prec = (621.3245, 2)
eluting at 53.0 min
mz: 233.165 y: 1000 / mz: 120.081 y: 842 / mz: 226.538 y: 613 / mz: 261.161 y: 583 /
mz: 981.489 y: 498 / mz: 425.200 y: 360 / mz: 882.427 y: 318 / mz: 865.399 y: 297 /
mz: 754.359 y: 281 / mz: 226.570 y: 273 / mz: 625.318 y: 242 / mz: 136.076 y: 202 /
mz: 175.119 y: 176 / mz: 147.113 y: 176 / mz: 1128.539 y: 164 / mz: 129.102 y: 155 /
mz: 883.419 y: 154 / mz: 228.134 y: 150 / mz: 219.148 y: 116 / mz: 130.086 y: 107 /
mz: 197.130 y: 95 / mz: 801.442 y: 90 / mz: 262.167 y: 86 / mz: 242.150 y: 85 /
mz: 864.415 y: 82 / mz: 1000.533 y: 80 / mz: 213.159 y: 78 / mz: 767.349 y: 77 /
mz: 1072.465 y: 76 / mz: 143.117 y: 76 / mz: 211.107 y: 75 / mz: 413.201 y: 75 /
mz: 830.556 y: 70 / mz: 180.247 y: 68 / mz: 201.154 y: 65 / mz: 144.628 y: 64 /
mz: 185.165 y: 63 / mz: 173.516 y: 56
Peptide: LFVQESIYDK (99%)
Modifications: none
Molecular formula: C58H88N12O18
Precursor mass error: +0.4 ppm
Peak labels:
y1: 147.113
y3: 425.200
y5: 625.318
y6: 754.359
y7: 882.427
y8: 981.489
y9: 1128.539
b2: 261.161
y1-H2O: 129.102
y1-NH3: 130.086
y7-H2O: 864.415
y7-NH3: 865.399
a2: 233.165
VQ internal: 228.134
immonium F: 120.081
immonium Y: 136.076

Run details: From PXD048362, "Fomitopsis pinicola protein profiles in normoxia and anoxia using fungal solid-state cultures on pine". The biological source of the sample is Fomitopsis pinicola. The proteins had been digested by trypsin. Data acquired on Orbitrap Exploris 480.